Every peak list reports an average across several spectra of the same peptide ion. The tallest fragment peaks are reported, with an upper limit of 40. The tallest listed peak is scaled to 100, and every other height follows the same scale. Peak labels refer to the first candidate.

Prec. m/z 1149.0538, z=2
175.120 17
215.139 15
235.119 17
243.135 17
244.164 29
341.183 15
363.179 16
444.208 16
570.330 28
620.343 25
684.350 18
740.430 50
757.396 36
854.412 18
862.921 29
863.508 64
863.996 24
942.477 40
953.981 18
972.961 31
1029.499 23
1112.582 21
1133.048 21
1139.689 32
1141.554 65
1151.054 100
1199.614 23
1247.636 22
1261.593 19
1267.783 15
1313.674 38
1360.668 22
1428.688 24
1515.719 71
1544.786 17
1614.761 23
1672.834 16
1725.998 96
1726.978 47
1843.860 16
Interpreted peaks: 1515.719 = y15, 942.477 = y9, 1313.674 = y13, 757.396 = y7, 620.343 = y6, 1428.688 = y14, 1199.614 = y12, 1112.582 = y11, 175.120 = y1
First choice: E(pyro)ILTN(deam)DISDNSGLGQHTTTAAR, strong, 90%
PTMs: cyclisation to pyroglutamate on E1 and deamidation on N5
Theoretical neutral mass: 2296.0931 Da
Stretches of unproven order: E1-I7, G12-L13, G14-Q15, T17-A21

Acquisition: Species sampled: Escherichia coli. Fragmented by HCD.